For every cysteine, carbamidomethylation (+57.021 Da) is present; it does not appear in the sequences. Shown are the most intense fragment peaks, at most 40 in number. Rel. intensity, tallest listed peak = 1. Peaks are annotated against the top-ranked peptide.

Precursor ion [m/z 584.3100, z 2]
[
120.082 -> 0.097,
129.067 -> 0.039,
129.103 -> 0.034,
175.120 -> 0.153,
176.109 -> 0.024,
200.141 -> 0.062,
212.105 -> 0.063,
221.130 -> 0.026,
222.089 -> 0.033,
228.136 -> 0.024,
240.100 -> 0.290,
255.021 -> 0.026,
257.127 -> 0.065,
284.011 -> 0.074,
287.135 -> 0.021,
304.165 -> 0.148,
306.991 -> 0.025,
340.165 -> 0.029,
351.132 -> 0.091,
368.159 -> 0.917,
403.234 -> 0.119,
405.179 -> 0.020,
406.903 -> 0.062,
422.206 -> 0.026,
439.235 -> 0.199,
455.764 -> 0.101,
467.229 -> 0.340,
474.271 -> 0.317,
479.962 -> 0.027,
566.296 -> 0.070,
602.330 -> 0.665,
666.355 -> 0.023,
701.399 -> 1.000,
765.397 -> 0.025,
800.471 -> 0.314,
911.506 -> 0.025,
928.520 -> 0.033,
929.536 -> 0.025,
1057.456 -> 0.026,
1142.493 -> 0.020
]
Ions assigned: y1 175.120 | internal QV-28 200.141 | a2 212.105 | b2-18 222.089 | internal QV 228.136 | b2 240.100 | internal QQ 257.127 | y2-17 287.135 | y2 304.165 | a3 340.165 | b3-17 351.132 | b3 368.159 | y3 403.234 | a4 439.235 | y8-18^2 455.764 | b4 467.229 | y4 474.271 | b5 566.296 | y5 602.330 | y6 701.399 | b7 765.397 | y7 800.471 | y8-17 911.506 | y8 928.520
Top hit: (-17.03)-QQQVVQAVER
Conf.: fairly confident
Modifications: cyclisation to pyroglutamate on the N-terminus
Monoisotopic mass: 1166.6044 Da
Mass error: +0.9 ppm
Bond coverage: 8 of 9
Protein: Transducin-like enhancer protein 4 (TLE4, Q04727)
Location: 107-116
Taxon: Homo sapiens

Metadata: This one is from Homo sapiens. Fragmented by HCD.